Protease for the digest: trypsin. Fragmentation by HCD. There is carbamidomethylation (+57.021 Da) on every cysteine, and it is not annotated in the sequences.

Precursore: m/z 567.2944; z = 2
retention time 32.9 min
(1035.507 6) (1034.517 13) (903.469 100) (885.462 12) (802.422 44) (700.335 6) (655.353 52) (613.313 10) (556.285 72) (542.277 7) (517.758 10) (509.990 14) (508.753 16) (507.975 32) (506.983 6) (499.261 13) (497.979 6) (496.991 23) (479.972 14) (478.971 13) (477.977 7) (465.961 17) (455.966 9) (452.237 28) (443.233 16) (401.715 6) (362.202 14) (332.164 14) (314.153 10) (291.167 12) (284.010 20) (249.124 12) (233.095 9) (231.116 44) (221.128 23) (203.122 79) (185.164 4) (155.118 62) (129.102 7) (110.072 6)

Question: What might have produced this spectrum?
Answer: VMTFVGHASGK [0.99]

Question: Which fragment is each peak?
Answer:
ion	m/z
imm H	110.07
y1-H2O	129.10
a2	203.12
TF-CO internal	221.13
b2	231.12
MT internal	233.10
TF internal	249.12
y3	291.17
b3-H2O	314.15
b3	332.16
y4	362.20
y8²⁺	401.72
y9-H2O²⁺	443.23
y9²⁺	452.24
y5	499.26
y10-H2O²⁺	508.75
y10²⁺	517.76
y6	556.29
y7	655.35
y8	802.42
y9-H2O	885.46
y9	903.47
y10	1034.52

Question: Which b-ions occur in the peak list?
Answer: b2 and b3.